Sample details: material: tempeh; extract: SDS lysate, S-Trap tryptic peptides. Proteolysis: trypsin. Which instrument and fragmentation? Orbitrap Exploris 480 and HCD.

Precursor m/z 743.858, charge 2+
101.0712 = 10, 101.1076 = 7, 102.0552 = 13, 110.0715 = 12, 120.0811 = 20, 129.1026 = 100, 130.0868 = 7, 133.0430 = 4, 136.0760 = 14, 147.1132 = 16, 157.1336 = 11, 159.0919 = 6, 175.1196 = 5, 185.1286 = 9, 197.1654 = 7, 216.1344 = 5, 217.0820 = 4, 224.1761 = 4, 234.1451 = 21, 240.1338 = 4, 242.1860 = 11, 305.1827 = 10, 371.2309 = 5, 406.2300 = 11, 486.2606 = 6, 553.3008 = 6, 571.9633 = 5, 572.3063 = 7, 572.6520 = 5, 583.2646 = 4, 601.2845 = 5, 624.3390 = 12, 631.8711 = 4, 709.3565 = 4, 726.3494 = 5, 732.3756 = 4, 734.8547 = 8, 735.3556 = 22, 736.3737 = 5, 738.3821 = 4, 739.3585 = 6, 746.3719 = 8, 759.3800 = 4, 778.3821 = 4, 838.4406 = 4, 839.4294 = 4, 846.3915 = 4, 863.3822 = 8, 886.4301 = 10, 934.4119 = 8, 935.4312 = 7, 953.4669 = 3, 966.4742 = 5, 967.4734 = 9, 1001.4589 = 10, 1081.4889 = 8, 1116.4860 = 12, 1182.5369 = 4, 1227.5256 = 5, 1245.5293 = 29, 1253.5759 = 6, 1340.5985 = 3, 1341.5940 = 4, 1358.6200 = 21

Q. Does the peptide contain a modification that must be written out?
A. No.

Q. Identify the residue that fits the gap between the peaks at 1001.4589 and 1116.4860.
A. Spacing 115.0271 -> aspartate (D), residue mass 115.0269.

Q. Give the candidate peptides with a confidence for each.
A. KLEDDFDAFTASK [99%]

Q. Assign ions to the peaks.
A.
y1: 147.1132
y2: 234.1451
y3: 305.1827
y4: 406.2300
y5: 553.3008
y6: 624.3390
y7: 739.3585
y8: 886.4301
y9: 1001.4589
y10: 1116.4860
y11: 1245.5293
y12: 1358.6200
b2: 242.1860
b3: 371.2309
b4: 486.2606
b5: 601.2845
b7: 863.3822
b8: 934.4119
b9: 1081.4889
b10: 1182.5369
b11: 1253.5759
b12: 1340.5985
y1-18: 129.1026
y1-17: 130.0868
y2-18: 216.1344
y11-18: 1227.5256
y12-17: 1341.5940
b2-18: 224.1761
b5-18: 583.2646
a1: 101.1076
parent-18^2+: 734.8547
parent-17^2+: 735.3556
imm(E): 102.0552
imm(F): 120.0811

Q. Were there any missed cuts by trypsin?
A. 1 left uncut: after K1.

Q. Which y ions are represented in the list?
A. y1, y2, y3, y4, y5, y6, y7, y8, y9, y10, y11 and y12.

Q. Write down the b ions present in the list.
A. b2, b3, b4, b5, b7, b8, b9, b10, b11 and b12.

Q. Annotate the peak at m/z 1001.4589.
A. Identity of m/z 1001.4589: y9 - the last 9 residues (DFDAFTASK), charge 1+.